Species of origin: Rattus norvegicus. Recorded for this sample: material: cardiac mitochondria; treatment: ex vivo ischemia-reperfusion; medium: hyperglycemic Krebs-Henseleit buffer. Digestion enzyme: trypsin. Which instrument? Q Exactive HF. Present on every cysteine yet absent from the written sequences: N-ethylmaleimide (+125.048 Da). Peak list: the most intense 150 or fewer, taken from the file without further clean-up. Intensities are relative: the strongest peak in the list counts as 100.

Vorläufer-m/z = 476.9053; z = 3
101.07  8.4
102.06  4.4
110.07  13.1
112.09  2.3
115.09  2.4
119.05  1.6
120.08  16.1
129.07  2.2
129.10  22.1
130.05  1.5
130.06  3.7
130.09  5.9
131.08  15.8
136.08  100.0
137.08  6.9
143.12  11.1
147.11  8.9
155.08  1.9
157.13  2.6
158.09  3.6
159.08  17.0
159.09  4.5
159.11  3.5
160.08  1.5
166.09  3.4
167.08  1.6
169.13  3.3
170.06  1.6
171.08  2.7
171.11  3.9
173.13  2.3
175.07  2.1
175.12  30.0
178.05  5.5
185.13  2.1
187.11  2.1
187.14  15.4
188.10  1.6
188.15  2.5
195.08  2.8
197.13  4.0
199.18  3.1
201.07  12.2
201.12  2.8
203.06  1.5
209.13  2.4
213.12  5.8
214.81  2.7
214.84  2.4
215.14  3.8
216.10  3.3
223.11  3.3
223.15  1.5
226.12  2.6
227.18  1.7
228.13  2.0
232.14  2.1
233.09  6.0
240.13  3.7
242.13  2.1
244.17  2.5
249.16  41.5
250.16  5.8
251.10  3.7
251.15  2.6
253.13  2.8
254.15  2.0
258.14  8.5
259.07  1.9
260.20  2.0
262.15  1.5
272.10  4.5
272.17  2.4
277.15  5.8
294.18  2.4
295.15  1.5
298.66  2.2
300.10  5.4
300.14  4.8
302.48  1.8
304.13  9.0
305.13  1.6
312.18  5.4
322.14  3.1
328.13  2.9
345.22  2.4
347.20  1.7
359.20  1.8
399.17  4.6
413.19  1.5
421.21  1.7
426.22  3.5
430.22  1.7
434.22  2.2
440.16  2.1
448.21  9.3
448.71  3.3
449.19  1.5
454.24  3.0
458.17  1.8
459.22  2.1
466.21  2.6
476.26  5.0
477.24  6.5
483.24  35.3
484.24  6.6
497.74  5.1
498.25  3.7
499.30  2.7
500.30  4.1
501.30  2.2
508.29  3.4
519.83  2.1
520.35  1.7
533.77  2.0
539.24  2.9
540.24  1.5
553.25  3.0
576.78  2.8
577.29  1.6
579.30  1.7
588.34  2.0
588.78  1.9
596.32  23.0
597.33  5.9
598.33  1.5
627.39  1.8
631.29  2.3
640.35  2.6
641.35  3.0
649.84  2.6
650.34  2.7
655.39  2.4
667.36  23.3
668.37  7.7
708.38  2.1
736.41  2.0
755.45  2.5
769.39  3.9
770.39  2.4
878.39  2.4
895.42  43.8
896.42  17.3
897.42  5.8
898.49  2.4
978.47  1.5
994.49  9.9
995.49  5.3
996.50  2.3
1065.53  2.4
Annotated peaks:
y1 +R: 175.12
y2 +H: 312.18
y3 +N: 426.22
y4 +G: 483.24
y4^2: 242.13
y5 +L: 596.32
y5^2: 298.66
y6 +A: 667.36
y7 +C: 895.42
y7^2: 448.21
y8 +V: 994.49
y8^2: 497.74
y9 +A: 1065.53
y10^2 +S: 576.78
b2 +LY: 277.15
y1-NH3: 158.09
y2-NH3: 295.15
y4-NH3: 466.21
y5-NH3: 579.30
y6-NH3: 650.34
y7-NH3: 878.39
a2: 249.16
int. SA-CO: 131.08
int. AV-CO: 143.12
int. AL-CO: 157.13
int. SA: 159.08
int. AV: 171.11
int. AL: 185.13
int. YS-CO: 223.11
int. YS-H2O: 233.09
int. SAV-H2O: 240.13
int. YS: 251.10
int. SAV: 258.14
int. CA-CO: 272.10
int. CA: 300.10
int. VC-CO: 300.14
int. YSA-H2O: 304.13
int. YSA: 322.14
int. VC: 328.13
int. AVC: 399.17
int. YSAV: 421.21
imm H: 110.07
imm R-NH3: 112.09
imm Y: 136.08
imm Y iso1: 137.08
int. SA iso1: 160.08
a2 iso1: 250.16
int. YSA-H2O iso1: 305.13
y7^2 iso1: 448.71
y4 iso1: 484.24
y8^2 iso1: 498.25
y10^2 iso1: 577.29
y5 iso1: 597.33
y5 iso2: 598.33
y6 iso1: 668.37
y7 iso1: 896.42
y7 iso2: 897.42
y8 iso1: 995.49
y8 iso2: 996.50
ID: LYSAVCALGNHR
Confidence: very strong
Not ruled out: n/a
Chemical formula: C62H97N19O18S
Error: -2.7 ppm
Backbone bonds with an ion: 10 of 11
Neutral mass: 1427.694 Da
Stretches of unproven order: L1-Y2